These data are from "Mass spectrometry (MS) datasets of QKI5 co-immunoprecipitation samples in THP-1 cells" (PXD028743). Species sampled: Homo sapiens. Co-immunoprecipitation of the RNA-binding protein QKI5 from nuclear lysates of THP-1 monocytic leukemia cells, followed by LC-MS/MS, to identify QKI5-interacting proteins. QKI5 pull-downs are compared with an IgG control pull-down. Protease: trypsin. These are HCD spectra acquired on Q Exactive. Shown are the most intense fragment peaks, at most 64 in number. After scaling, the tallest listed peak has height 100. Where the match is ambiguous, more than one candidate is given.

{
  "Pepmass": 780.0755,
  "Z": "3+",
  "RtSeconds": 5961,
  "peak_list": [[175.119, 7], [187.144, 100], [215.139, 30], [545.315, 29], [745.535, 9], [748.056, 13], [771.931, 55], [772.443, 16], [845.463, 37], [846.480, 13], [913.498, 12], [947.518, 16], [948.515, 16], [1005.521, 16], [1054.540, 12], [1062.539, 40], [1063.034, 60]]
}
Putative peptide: TLDDGFFPFIILDAIN(deam)DRVR
Probability correct: 0.85
Also possible: another sequence or form [0.15]
Modifications: deamidation on N16; Molecular formula: C108H164N26O32; Cleavages seen: 6 of 19; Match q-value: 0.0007; Protein: YLP motif-containing protein 1 (YLPM1, P49750); Protein positions: 1920-1939; Protein's organism: Homo sapiens; Precursor neutral mass: 2337.205 Da; Residues whose order the peaks leave open: T1-L2, G5-F6, P8-N16, D17-V19
Fragment annotation: 175.119: y1 +R, 545.315: y4 +DRV, 771.931: y13^2+, 845.463: y14^2+ +F, 947.518: y16^2+ +GF, 1062.539: y18^2+ +DD, 215.139: b2 +TL, 187.144: a2, 1063.034: y18^2+ iso1